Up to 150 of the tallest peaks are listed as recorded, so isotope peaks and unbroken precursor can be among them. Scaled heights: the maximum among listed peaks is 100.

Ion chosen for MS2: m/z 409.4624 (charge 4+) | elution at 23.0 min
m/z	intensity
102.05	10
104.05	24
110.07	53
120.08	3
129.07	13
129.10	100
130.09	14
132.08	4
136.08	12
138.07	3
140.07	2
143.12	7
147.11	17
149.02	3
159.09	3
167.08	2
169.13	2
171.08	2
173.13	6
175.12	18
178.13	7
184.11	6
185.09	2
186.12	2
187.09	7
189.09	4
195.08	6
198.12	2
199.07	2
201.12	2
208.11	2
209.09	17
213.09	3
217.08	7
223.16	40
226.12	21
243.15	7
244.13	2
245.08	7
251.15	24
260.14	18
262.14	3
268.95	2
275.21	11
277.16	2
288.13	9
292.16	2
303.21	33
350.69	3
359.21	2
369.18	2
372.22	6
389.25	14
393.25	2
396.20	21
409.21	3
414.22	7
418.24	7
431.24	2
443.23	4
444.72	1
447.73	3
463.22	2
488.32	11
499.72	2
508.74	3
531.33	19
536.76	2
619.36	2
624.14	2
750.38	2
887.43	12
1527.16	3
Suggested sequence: HIYKETDEMVNKK
Reliability: 0.99
Modified residues: none
Monoisotopic mass: 1633.8134 Da
Matched intensity: 59%
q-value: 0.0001
What each peak is: [(104.05, "imm(M)"), (110.07, "imm(H)"), (129.10, "y1-H2O"), (130.09, "y1-NH3"), (136.08, "imm(Y)"), (147.11, "y1"), (189.09, "int. TD-CO"), (199.07, "int. TD-H2O"), (217.08, "int. TD"), (223.16, "a2"), (243.15, "int. NK"), (245.08, "int. DE"), (251.15, "b2"), (275.21, "y2"), (292.16, "int. YK"), (372.22, "y3-NH3"), (389.25, "y3"), (396.20, "b3-H2O"), (414.22, "b3"), (488.32, "y4"), (508.74, "b8 2+"), (619.36, "y5"), (887.43, "b7")]

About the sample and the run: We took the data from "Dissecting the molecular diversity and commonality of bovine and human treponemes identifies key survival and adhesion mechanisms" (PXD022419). The sample: material: cell pellet. The proteins were cleaved with trypsin. The mass spectrometer used for acquisition was Q Exactive.